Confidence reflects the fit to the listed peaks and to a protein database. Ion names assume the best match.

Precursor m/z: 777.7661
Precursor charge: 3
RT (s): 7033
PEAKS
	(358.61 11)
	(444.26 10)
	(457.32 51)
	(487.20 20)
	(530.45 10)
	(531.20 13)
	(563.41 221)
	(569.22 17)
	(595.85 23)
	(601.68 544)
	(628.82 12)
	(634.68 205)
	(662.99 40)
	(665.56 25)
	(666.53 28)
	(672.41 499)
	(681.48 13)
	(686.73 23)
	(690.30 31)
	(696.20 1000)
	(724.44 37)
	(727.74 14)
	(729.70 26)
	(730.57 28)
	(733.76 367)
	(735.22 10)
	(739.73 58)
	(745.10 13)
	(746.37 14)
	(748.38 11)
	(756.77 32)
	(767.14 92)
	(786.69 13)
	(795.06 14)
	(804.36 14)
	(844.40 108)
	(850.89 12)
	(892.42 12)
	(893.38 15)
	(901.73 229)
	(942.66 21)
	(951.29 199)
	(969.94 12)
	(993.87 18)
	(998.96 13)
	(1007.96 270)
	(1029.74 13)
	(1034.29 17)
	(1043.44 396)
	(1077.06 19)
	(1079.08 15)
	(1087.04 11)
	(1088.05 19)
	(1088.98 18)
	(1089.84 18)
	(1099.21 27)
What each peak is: b7^2+ = 665.56, b10^2+ = 844.40, b10^3+ = 563.41, b11^2+ = 901.73, b11^3+ = 601.68, b12^2+ = 951.29, b12^3+ = 634.68, b14^2+ = 1043.44, b14^3+ = 696.20, b15^3+ = 733.76, b13^3+ or y15^3+ = 672.41, y15^2+ or b13^2+ = 1007.96
What it could be:
  (tmt)-SRIEQK(tmt)EELDDVIALD (99%)
Mods: a TMT 6/10/11-plex tag on the N-terminus and a TMT 6/10/11-plex tag on K6
Share of listed intensity explained: 81%
Backbone bonds with an ion: 6 of 15
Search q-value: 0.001
Species: Homo sapiens
Measured neutral mass: 2330.276 Da
Order taken from the database: S1-E7, E8-D10, I13-A14

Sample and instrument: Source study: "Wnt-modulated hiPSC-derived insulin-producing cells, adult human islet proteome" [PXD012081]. Species of origin: Homo sapiens. Experimental condition: run type: fraction series; material: hiPSC-derived pancreatic endocrine cells and adult pancreatic islets (mixed in TMT pool); extract: basic pH reversed-phase peptide fraction. Protein cleavage by trypsin. Recorded with CID fragmentation (instrument: Orbitrap Fusion). Fragment m/z values are accurate only to about 0.5.